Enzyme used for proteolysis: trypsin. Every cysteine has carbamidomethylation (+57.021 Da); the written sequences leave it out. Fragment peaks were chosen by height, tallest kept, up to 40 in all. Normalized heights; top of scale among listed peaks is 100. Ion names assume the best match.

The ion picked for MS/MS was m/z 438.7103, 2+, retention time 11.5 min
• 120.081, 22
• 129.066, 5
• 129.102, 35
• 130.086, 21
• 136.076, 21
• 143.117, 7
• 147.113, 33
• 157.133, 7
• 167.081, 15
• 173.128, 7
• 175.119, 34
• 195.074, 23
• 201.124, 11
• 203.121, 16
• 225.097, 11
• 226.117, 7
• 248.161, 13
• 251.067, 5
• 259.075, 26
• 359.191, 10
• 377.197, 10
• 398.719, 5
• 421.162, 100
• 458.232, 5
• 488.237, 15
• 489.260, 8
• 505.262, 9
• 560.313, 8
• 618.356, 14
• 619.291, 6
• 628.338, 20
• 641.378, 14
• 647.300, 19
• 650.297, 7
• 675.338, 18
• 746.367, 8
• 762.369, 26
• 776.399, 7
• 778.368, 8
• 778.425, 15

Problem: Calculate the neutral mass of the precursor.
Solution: 875.406 Da. Working: subtract the proton mass 1.00728 from the m/z, then multiply by 2.

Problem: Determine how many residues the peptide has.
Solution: It has 7 residues.

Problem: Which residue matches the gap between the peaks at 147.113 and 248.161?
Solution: The spacing comes out at 101.048. That corresponds to threonine (T), residue mass 101.048.

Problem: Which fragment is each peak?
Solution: 129.102 [y1-18], 130.086 [y1-17], 147.113 [y1], 248.161 [y2], 259.075 [b2], 359.191 [y3-18], 488.237 [y4-17], 505.262 [y4]

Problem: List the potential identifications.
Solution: (-17.03)-QM(+15.99)IQETK (prob. 0.99)

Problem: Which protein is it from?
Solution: Laminin subunit alpha-5 (LAMA5, O15230), residues 2849 to 2855.